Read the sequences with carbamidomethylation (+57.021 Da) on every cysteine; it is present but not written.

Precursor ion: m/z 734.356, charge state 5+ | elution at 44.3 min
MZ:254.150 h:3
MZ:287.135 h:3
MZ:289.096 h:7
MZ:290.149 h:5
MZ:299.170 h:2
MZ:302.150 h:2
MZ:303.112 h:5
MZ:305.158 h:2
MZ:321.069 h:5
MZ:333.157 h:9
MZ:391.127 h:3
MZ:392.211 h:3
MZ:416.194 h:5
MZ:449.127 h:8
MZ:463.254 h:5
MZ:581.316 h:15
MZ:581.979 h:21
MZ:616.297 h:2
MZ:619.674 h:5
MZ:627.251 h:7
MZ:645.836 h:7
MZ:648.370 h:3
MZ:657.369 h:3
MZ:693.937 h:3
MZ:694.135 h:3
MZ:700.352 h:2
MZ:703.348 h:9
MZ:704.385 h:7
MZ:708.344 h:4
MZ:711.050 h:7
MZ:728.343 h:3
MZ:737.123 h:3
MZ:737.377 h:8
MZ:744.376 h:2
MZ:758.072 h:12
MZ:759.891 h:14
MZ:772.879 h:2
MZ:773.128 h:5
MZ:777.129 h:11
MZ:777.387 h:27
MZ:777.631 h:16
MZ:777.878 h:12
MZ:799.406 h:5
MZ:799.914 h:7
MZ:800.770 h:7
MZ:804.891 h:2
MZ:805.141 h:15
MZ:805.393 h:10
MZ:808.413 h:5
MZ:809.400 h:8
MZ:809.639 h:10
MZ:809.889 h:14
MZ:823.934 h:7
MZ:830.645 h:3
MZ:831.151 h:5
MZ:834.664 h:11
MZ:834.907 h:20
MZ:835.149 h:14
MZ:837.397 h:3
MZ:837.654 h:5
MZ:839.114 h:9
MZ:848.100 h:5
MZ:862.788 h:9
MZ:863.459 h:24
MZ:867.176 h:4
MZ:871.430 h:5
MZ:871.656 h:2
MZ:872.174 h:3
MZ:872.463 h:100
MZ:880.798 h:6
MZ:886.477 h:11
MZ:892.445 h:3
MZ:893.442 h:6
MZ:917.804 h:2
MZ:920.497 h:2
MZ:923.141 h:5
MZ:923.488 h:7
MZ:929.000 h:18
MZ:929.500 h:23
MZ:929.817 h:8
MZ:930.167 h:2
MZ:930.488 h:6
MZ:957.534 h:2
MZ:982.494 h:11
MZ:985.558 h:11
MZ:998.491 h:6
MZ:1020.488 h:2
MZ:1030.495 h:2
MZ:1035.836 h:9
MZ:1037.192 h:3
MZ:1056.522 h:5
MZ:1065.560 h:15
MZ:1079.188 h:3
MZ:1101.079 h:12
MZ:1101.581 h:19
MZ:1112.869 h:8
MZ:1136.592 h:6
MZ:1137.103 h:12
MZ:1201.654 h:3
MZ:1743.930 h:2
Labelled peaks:
m/z 392.211: y4
m/z 463.254: y5 +A
m/z 648.370: y7 +GK
m/z 892.445: y9 +DE
m/z 581.316: y11(2+) +LR
m/z 645.836: y12(2+) +E
m/z 703.348: y13(2+) +D
m/z 759.891: y14(2+) +L
m/z 823.934: y15(2+) +K
m/z 1743.930: y16 +P
m/z 872.463: y16(2+)
m/z 581.979: y16(3+)
m/z 929.000: y17(2+) +L
m/z 619.674: y17(3+)
m/z 985.558: y18(2+) +L
m/z 657.369: y18(3+)
m/z 1065.560: y19(2+) +C
m/z 1101.079: y20(2+) +A
m/z 1136.592: y21(2+) +A
m/z 758.072: y21(3+)
m/z 800.770: y22(3+) +K
m/z 839.114: y23(3+) +D
m/z 862.788: y24(3+) +A
m/z 886.477: y25(3+) +A
m/z 982.494: y27(3+) +CQ
m/z 1035.836: y28(3+) +C
m/z 333.157: b3 +(carb)-AAF
m/z 863.459: y16-H2O(2+)
m/z 920.497: y17-NH3(2+)
m/z 416.194: b4-H2O
m/z 305.158: a3
m/z 289.096: internal CQ
m/z 303.112: internal AAC
m/z 321.069: internal CC
m/z 391.127: internal TEC
m/z 449.127: internal CCQ
m/z 929.500: y17(2+)+i
m/z 1101.581: y20(2+)+i
m/z 1137.103: y21(2+)+i
Call: (carb)-AAFTECCQAADKAACLLPKLDELRDEGKASSAK
Estimated probability: 99%
Other possibilities: -
Modified residues: carbamylation on the N-terminus; Chemical formula: C152H251N45O54S3; Calculated monoisotopic mass: 3666.7440 Da; Bonds covered: 22 of 32; Species: Homo sapiens; Order taken from the database: A1-F3, T4-E5, C7-Q8, L23-R24, D25-E26, G27-K28, S30-K33

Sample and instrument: Species sampled: Homo sapiens. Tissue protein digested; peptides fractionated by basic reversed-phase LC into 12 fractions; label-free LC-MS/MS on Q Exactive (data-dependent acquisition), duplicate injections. Conditions of this sample: material: lung tissue; clinical group: lung squamous cell carcinoma tumor; method: label-free LC-MS/MS, Q Exactive, basic reversed-phase fractionation; fraction: bRPLC fraction 03. The enzyme used for digestion was trypsin. Fragmented using HCD.